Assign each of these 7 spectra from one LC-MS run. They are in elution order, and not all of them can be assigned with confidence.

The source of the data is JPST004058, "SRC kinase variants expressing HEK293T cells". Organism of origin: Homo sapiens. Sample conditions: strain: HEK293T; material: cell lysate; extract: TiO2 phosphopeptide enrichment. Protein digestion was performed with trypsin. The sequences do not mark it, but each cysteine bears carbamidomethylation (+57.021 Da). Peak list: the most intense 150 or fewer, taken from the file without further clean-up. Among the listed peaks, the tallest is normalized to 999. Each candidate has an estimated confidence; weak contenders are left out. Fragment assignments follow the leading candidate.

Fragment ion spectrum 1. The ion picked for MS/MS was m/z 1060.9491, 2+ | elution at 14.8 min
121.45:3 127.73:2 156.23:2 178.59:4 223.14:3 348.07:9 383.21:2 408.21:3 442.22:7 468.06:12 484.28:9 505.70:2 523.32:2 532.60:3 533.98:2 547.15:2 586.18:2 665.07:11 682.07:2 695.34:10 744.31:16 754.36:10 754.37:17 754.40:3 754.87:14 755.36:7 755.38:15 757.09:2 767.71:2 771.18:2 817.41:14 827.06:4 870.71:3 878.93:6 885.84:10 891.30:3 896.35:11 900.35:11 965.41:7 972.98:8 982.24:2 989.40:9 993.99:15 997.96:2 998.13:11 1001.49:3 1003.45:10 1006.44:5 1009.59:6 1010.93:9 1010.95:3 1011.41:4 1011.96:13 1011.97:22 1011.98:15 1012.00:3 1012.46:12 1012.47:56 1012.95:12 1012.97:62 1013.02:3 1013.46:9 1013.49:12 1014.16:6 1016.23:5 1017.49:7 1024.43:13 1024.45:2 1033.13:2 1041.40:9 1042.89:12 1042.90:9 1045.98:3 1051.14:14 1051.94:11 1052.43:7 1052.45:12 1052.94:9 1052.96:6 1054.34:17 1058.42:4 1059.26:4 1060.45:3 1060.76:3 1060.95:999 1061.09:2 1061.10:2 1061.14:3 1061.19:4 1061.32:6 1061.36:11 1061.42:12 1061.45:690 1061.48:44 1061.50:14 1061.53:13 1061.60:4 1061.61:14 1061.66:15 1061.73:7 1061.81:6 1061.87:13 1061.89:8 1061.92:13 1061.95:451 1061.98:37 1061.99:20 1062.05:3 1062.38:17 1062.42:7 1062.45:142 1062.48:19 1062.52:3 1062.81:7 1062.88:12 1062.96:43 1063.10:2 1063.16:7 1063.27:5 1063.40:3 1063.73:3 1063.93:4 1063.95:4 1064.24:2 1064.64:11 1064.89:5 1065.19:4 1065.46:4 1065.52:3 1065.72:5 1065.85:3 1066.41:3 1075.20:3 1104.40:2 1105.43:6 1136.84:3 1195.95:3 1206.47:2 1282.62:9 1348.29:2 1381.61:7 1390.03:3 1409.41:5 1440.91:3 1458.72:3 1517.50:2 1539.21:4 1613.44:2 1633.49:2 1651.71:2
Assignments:
817.41,y8+
1017.49,y10+
989.40,b7+
1104.40,b8+
1651.71,y15-H2O+
1006.44,b8-H3PO4+
1011.96,precursor-H3PO4++
1051.94,precursor-H2O++
1060.95,precursor++
1052.43,precursor-H2O++ 13C
1052.45,precursor-H2O++ 13C
1052.94,precursor-H2O++ 13C2
Proposed peptides:
  KRS(+79.97)ELS(+79.97)QDAEPAGSQETK - 60%

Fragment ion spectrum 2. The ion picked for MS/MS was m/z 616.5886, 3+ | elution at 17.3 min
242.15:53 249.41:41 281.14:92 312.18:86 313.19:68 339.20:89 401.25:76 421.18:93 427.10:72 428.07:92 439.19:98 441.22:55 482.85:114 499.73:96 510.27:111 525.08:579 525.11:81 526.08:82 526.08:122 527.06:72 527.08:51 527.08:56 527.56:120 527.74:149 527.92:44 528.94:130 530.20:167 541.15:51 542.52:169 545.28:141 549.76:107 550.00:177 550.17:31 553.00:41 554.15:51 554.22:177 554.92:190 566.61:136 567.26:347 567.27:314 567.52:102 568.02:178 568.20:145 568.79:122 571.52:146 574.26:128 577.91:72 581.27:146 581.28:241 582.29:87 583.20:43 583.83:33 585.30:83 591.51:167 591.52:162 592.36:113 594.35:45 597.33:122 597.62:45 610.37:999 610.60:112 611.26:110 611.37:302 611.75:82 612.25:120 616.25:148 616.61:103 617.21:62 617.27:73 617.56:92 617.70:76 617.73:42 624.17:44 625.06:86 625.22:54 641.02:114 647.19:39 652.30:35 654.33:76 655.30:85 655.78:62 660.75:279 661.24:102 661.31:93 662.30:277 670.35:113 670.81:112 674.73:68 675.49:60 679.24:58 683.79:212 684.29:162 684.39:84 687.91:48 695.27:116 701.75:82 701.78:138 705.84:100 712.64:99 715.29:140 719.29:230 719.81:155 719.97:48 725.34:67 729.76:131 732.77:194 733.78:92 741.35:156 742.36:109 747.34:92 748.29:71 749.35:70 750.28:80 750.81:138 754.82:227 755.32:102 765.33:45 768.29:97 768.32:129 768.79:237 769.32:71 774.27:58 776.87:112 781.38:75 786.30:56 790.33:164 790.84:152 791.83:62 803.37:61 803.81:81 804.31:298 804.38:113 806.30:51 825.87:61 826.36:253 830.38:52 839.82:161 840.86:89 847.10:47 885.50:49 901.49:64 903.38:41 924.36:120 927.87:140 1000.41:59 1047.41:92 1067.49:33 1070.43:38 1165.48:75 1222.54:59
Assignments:
581.28,y5+
748.29,y6+
660.75,y12++
732.77,y14++
768.29,y15++
803.81,y16++
242.15,b3+
585.30,b8+
804.38,y8-H3PO4+
1165.48,y11-H3PO4+
611.75,y12-H3PO4++
695.27,y13-H2O++
683.79,y14-H3PO4++
719.29,y15-H3PO4++
754.82,y16-H3PO4++
790.33,y17-H3PO4++
825.87,y18-H3PO4++
510.27,b7-H2O+
612.25,y12-H3PO4++ 13C
684.29,y14-H3PO4++ 13C
755.32,y16-H3PO4++ 13C
790.84,y17-H3PO4++ 13C
Proposed peptides:
  VAAAAGSGPS(+79.97)PPGS(+79.97)PGHDR - 98%
Precursor mass error: +2.1 ppm
Intensity explained: 17%

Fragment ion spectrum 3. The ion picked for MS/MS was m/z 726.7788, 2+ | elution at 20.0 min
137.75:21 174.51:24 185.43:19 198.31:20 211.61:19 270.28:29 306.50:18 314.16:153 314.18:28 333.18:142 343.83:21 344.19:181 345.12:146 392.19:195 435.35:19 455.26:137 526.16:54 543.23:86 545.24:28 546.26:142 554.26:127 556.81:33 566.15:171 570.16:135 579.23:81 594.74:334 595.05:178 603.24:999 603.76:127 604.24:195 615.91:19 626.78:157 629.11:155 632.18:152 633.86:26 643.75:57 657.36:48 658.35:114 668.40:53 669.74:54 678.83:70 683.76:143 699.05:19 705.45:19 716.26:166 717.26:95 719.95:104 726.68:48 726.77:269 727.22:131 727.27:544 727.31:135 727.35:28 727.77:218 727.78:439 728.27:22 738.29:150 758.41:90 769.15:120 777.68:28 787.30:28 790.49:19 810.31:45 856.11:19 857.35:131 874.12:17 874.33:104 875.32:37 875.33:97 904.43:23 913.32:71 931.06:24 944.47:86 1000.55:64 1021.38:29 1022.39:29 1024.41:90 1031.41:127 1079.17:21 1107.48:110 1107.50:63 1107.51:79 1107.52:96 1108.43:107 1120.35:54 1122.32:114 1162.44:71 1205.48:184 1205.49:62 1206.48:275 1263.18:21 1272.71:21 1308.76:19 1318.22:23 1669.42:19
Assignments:
333.18,y3+
716.26,y6+
787.30,y7+
874.33,y8+
1021.38,y9+
1108.43,y10+
1205.48,y11+
603.24,y11++
345.12,b3+
579.23,b5+
1120.35,b10+
1107.51,y11-H3PO4+
554.26,y11-H3PO4++
594.74,y11-NH3++
1022.39,b10-H3PO4+
726.77,precursor++
875.33,y8+ 13C
Proposed peptides:
  SCPSFSAS(+79.97)SEGTR - 55%
  SCPSFSASS(+79.97)EGTR - 40%

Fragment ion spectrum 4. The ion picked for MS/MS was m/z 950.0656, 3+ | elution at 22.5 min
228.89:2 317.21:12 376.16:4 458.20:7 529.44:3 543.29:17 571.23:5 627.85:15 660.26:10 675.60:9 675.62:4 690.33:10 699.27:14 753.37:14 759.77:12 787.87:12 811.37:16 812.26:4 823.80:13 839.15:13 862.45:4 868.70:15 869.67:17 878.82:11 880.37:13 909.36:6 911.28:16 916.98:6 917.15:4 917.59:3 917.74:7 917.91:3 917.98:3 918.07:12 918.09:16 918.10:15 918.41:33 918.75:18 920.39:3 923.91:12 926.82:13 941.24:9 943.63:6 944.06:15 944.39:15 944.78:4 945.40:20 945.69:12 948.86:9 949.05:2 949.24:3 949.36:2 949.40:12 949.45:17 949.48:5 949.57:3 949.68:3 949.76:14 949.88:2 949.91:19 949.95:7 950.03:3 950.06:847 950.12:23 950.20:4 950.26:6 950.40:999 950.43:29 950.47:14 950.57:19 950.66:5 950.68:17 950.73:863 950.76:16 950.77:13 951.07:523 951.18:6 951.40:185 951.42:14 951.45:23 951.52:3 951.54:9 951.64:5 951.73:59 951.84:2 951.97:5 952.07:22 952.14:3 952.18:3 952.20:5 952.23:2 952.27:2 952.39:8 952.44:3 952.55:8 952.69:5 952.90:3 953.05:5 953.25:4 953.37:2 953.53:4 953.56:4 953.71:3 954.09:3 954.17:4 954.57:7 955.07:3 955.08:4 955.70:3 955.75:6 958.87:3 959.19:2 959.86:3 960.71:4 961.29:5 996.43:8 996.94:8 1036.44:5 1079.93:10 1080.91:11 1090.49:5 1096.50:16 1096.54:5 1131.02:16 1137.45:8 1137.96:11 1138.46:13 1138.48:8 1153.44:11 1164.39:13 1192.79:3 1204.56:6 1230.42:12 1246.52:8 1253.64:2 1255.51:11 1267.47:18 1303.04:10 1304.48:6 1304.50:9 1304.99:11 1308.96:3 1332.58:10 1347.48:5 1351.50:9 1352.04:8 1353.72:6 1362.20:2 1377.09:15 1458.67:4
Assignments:
317.21,y3+
690.33,y6+
1230.42,y10+
1153.44,y20++
543.29,b4+
996.43,b17++
1079.93,b18++
1137.45,b19++
944.06,precursor-H2O+++
950.06,precursor+++
944.39,precursor-H2O+++ 13C
Proposed peptides:
  IKWDEQTSNTKGDDDEES(+79.97)DEEAVK - 85%
Precursor mass error: +5.0 ppm
Intensity explained: 20%

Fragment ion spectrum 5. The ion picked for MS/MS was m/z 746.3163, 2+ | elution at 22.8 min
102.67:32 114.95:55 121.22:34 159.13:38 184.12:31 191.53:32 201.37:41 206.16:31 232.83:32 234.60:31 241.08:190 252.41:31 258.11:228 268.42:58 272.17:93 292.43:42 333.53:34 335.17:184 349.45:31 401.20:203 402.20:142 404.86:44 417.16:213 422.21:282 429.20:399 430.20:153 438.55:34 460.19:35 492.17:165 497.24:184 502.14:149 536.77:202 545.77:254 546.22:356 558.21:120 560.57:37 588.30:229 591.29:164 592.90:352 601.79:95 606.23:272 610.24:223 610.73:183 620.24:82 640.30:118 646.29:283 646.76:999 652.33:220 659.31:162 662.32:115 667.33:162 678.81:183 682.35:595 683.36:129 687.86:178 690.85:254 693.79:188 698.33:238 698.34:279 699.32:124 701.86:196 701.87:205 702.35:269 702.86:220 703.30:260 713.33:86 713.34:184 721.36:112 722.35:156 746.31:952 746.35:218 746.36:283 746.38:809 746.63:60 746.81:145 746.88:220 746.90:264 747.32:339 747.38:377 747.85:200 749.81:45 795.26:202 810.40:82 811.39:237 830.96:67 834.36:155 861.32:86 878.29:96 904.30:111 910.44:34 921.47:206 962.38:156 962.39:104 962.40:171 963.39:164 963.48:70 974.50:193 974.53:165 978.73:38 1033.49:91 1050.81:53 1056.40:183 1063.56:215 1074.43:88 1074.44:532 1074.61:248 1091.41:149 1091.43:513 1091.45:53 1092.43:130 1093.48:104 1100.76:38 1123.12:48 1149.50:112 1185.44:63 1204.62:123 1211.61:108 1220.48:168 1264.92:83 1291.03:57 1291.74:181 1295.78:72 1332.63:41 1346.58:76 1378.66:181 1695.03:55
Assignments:
591.29,y5+
962.39,y7+
1091.43,y8+
546.22,y8++
1220.48,y9+
401.20,b4+
693.79,y11-H2O++
640.30,b6-H2O+
746.31,precursor++
1092.43,y8+ 13C
Proposed peptides:
  SIAEEQY(+79.97)SDLEK - 90%
Precursor mass error: +0.2 ppm
Intensity explained: 13%

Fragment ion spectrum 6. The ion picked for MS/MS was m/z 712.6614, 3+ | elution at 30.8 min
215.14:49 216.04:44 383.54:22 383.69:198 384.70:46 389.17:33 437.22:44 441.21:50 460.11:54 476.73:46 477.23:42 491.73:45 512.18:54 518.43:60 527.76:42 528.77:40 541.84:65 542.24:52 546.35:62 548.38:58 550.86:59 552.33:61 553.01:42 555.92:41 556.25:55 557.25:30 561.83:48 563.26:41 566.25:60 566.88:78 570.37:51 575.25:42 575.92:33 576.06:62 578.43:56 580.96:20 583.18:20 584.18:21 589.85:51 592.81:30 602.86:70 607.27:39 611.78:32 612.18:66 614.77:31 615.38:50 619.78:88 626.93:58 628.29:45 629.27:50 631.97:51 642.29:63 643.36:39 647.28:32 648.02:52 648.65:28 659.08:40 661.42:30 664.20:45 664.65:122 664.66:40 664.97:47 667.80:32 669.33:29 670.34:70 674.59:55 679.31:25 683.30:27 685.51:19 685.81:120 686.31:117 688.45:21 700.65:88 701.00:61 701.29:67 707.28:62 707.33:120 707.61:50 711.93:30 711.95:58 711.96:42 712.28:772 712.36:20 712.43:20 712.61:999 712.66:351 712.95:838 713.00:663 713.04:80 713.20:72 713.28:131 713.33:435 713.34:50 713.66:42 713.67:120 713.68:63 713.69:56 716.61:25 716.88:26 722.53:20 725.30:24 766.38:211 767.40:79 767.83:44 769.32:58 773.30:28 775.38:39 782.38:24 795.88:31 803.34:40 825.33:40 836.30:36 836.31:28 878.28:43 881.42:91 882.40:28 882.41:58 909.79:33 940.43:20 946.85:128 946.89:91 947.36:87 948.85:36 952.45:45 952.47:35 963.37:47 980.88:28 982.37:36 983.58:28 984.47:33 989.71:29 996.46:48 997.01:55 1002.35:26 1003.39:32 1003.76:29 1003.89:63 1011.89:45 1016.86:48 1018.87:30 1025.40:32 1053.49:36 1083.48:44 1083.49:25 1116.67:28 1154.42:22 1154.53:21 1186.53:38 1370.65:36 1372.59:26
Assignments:
556.25,y4+
669.33,y5+
766.38,y6+
383.69,y6++
881.42,y7+
441.21,y7++
952.45,y8+
476.73,y8++
1053.49,y9+
1154.53,y10+
882.41,y14++
996.46,y16++
664.65,y16+++
491.73,b8++
1083.48,b9+
628.29,b11++
685.81,b12++
619.78,b11-NH3++
557.25,y4+ 13C
686.31,b12++ 13C
Proposed peptides:
  GSLDY(+79.97)RPLTTADPIDEHR - 98%
Precursor mass error: -2.8 ppm
Intensity explained: 13%

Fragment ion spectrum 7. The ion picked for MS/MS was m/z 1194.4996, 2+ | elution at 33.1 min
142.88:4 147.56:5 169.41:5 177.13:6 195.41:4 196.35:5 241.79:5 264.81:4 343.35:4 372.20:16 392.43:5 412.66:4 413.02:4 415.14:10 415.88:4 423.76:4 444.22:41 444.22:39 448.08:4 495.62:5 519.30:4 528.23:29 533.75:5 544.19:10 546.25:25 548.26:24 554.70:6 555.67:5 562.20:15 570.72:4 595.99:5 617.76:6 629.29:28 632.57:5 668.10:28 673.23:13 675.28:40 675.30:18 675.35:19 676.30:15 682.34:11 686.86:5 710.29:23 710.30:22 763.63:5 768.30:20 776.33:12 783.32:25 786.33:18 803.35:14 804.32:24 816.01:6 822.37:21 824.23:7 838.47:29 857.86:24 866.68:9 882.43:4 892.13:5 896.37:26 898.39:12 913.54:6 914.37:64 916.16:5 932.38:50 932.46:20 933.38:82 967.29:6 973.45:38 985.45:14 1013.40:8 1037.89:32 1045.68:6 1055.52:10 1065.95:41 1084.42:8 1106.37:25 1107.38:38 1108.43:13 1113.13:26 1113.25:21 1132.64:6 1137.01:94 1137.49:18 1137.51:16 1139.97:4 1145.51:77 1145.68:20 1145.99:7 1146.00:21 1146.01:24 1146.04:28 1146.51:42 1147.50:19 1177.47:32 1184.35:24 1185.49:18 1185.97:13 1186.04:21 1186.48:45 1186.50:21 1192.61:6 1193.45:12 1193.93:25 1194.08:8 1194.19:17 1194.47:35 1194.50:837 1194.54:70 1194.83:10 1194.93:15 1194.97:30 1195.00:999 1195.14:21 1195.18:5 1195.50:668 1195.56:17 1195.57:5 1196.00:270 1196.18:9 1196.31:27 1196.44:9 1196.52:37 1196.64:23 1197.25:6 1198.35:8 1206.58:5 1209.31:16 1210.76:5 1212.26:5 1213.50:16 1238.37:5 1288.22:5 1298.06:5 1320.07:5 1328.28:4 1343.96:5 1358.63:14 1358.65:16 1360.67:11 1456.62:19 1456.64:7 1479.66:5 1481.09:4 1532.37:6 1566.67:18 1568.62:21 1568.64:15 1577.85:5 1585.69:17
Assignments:
444.22,y4+
710.29,y6+
1013.40,y9+
1456.62,y13+
562.20,b5+
675.28,b6+
804.32,b7+
932.38,b8+
1358.63,y13-H3PO4+
1566.67,y14-H2O+
415.14,b4-H2O+
544.19,b5-H2O+
786.33,b7-H2O+
914.37,b8-H2O+
776.33,a7+
1145.51,precursor-H3PO4++
1185.49,precursor-H2O++
1185.97,precursor-NH3++
1194.50,precursor++
1146.00,precursor-H3PO4++ 13C
1146.51,precursor-H3PO4++ 13C2
Proposed peptides:
  EESSELEQPFAQDTSS(+79.97)VGPDR - 45%
  EESSELEQPFAQDTS(+79.97)SVGPDR - 30%
  EESSELEQPFAQDT(+79.97)SSVGPDR - 15%